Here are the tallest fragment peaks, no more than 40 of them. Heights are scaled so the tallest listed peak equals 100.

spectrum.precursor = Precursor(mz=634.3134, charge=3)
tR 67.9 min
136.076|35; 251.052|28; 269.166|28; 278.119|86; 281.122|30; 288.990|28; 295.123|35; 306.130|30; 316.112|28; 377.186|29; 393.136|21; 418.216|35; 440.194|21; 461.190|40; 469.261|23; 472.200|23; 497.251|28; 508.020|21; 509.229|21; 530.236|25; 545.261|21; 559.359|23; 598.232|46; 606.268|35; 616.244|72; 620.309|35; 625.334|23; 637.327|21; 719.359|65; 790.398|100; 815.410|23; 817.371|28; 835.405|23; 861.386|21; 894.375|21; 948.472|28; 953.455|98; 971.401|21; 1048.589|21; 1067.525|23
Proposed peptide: YNVPYPTLYAIESENK
Posterior probability: 90%
Alternative assignments: nothing close
Mass error: -3.7 ppm
Explained intensity: 39%
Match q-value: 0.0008
Neutral mass: 1899.918 Da
Residues the ladder does not order: Y1-N2, P4-T7, E12-K16
What each peak is: 136.076 immonium Y | 278.119 b2 | 295.123 y5-NH3²⁺ | 377.186 b3 | 606.268 y5 | 719.359 y6 | 790.398 y7 | 835.405 b7 | 948.472 b8 | 953.455 y8

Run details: The material is from Arabidopsis thaliana. Experimental condition: material: leaf lipid droplets. The proteins were cleaved with trypsin. The instrument used was TripleTOF 5600.